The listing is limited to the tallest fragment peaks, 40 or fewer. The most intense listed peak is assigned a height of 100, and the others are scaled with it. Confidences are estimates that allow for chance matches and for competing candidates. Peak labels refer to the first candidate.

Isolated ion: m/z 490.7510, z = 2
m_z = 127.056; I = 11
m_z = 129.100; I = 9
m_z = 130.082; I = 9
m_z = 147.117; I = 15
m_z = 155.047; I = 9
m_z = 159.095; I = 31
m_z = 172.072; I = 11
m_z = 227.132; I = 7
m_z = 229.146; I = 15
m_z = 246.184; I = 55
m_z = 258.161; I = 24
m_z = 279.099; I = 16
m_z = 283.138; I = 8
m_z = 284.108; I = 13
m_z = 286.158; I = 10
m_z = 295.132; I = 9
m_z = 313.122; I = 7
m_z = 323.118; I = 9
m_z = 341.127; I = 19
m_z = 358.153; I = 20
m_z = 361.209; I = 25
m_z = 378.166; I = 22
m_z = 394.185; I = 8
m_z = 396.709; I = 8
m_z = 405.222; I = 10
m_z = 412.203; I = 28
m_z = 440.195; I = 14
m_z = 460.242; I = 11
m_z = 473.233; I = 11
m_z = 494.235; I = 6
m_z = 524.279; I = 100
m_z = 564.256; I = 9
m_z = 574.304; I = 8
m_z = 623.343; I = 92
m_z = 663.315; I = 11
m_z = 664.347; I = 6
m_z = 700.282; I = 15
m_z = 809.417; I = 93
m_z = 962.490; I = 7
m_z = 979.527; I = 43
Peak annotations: 155.05 b2-NH3, 159.10 immonium W, 172.07 b2, 246.18 y2, 258.16 internal WV-CO, 279.10 internal YD, 286.16 internal WV, 341.13 b3-NH3, 358.15 b3, 361.21 y3, 378.17 internal VYD, 440.20 b4-NH3, 524.28 y4, 623.34 y5, 809.42 y6
Proposed sequence: GNWVYDVK
Confidence: secure
Lower-ranked matches: none
Calculated monoisotopic mass: 979.4763 Da
Precursor error: +11.3 ppm
Share of listed intensity explained: 65%
Backbone bonds with an ion: 5 of 7
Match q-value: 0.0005
Precursor neutral mass: 979.487 Da
Order taken from the database: G1-N2, V7-K8

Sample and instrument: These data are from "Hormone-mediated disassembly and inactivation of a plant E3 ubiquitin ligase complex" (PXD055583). Origin (species): Arabidopsis thaliana. The sample was digested using trypsin. Tandem mass spectra were obtained on TripleTOF 5600.